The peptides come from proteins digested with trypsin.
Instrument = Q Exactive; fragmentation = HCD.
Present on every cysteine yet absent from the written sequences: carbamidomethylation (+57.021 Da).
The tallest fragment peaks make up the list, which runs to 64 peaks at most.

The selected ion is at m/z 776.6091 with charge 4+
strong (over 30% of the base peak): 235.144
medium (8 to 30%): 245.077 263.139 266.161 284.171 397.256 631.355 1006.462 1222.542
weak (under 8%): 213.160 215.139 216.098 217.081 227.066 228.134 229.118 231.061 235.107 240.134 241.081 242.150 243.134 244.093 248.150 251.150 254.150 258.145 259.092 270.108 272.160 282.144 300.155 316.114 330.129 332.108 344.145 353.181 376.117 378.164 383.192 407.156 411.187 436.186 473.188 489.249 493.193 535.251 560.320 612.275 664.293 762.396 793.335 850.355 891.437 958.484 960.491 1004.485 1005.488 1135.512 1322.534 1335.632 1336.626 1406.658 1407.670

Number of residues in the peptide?
26 residues.

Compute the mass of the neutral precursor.
3102.407 Da, from (m/z − 1.00728) × 4.

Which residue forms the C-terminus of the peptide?
K = lysine.

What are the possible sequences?
YVDDLEKYNEEEGLALSEDEMAYLHK 0.99

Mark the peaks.
m/z 235.14: a(2)
m/z 284.17: y(2)
m/z 263.14: b(2)
m/z 1222.54: y(10)
m/z 266.16: y(2)-H2O
m/z 397.26: y(3)
m/z 631.36: y(5)
m/z 1006.46: y(8)
m/z 245.08: int(ED)
m/z 217.08: int(SE)
m/z 560.32: y(4)
m/z 762.40: y(6)
m/z 242.15: int(GLA)
m/z 332.11: int(SED)
m/z 251.15: int(LH)
m/z 344.15: int(DDL)
m/z 241.08: int(EE-H2O)
m/z 473.19: int(DDLE)
m/z 243.13: int(LE)
m/z 240.13: int(EK-H2O)
m/z 1336.63: y(11) M+1
m/z 231.06: int(DD)
m/z 1135.51: y(9)
m/z 378.16: b(3)
m/z 1335.63: y(11)
m/z 316.11: int(EEG)
m/z 330.13: int(VDD)
m/z 493.19: b(4)
m/z 215.14: int(LE-CO)
m/z 254.15: int(ALS-H2O)
m/z 891.44: y(7)
m/z 227.07: int(ED-H2O)
m/z 259.09: int(EE)
m/z 244.09: int(NE)
m/z 1407.67: y(12) M+1
m/z 300.16: int(EGL)
m/z 229.12: int(DL)
m/z 376.12: int(DEM)
m/z 535.25: int(EKYN)
m/z 1406.66: y(12)
m/z 407.16: int(YNE)
m/z 272.16: int(ALS)
m/z 258.15: int(EK)
m/z 282.14: int(EGL-H2O)
m/z 216.10: int(NE-CO)
m/z 235.11: int(AY)

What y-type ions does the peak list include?
y2, y3, y4, y5, y6, y7, y8, y9, y10, y11 and y12.

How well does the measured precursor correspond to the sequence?
Theoretical m/z = 776.6077, thus error = +1.8 ppm.

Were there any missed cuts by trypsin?
missed=1; after K7.